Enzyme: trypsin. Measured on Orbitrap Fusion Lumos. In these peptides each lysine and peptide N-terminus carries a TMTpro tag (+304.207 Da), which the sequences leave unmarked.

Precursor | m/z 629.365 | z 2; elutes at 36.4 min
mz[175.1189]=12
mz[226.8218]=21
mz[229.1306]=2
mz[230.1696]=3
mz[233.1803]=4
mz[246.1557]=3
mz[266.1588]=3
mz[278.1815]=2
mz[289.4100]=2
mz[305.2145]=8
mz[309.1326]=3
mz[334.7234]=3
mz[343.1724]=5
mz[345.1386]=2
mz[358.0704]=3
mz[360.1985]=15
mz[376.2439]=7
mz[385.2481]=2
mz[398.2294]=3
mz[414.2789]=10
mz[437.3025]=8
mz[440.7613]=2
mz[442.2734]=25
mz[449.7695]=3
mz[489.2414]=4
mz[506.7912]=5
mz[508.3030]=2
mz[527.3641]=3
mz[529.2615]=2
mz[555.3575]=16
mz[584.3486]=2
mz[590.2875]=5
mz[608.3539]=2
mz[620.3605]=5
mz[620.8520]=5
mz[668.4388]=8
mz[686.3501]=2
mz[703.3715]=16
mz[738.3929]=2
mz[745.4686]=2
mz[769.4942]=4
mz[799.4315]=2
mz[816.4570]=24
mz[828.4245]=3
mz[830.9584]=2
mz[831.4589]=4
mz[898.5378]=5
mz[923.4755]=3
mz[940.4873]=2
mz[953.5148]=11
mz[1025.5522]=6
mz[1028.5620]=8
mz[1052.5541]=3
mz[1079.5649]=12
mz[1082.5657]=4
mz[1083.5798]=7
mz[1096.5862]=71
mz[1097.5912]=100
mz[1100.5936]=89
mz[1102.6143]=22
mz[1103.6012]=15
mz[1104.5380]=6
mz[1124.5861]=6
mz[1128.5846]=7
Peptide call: HILTENAR
Conf.: confident
PTMs: only the fixed ones
Cleavages seen: 7 of 7
Matched peaks: y1 = 175.1189, y2 = 246.1557, y3 = 360.1985, y4 = 489.2414, y5 = 590.2875, y6 = 703.3715, y7 = 816.4570, b1 = 442.2734, b2 = 555.3575, b3 = 668.4388, b4 = 769.4942, b4++ = 385.2481, b5 = 898.5378, b5++ = 449.7695, b6++ = 506.7912, y2-NH3 = 229.1306, y3-NH3 = 343.1724, y6-NH3 = 686.3501, y7-NH3 = 799.4315, b4-H2O++ = 376.2439, b5-H2O++ = 440.7613, a1 = 414.2789, a2 = 527.3641, precursor-H2O++ = 620.3605, precursor-NH3++ = 620.8520, internal TEN = 345.1386, intact tag = 305.2145